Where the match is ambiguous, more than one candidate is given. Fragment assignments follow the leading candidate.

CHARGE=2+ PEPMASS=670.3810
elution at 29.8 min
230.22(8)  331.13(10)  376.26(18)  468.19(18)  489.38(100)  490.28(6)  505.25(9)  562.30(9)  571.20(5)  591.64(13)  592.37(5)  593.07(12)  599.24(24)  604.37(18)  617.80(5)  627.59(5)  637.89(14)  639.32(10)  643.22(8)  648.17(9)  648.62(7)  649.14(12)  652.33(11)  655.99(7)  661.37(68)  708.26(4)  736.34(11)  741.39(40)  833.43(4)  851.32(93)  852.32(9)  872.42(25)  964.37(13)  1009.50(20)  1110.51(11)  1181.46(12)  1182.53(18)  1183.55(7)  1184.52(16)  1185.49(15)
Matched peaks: y1 +K(tmt) = 376.26, y2 +L = 489.38, y3 +D = 604.37, y4 +H = 741.39, y5 +M = 872.42, y6 +H = 1009.50, y6++ = 505.25, b1 +(tmt)-T = 331.13, b2 +H = 468.19, b3 +M = 599.24, b4 +H = 736.34, b5 +D = 851.32, b6 +L = 964.37, b5-H2O = 833.43, a3 = 571.20, a4 = 708.26, p-H2O++ = 661.37, y2 isotope = 490.28, b5 isotope = 852.32
Ranking:
1) (tmt)-THMHDLK(tmt) - 0.99
Modifications: a TMT 6/10/11-plex tag on the N-terminus and a TMT 6/10/11-plex tag on K7
Monoisotopic mass: 1338.7484 Da
Error: -0.7 ppm
Matched intensity: 70%
Backbone bonds with an ion: 6 of 6
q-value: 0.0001
Neutral mass: 1338.747 Da
Order not fixed by the main ion series: none

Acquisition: Sample species: Mus musculus. Conditions of this sample: strain: C57BL/6J background; material: hippocampus; time: postnatal day 20; extract: total proteome (phospho-enrichment flow-through), high-pH reversed-phase fraction; tmt mix: 5 control and 5 Ndr1/2 double knockout hippocampi; fraction: high-pH fraction 4. The peptides come from proteins digested with trypsin. Run on Orbitrap Eclipse, fragmented with CID. Fragment masses are of low resolution, good to about 0.5 m/z.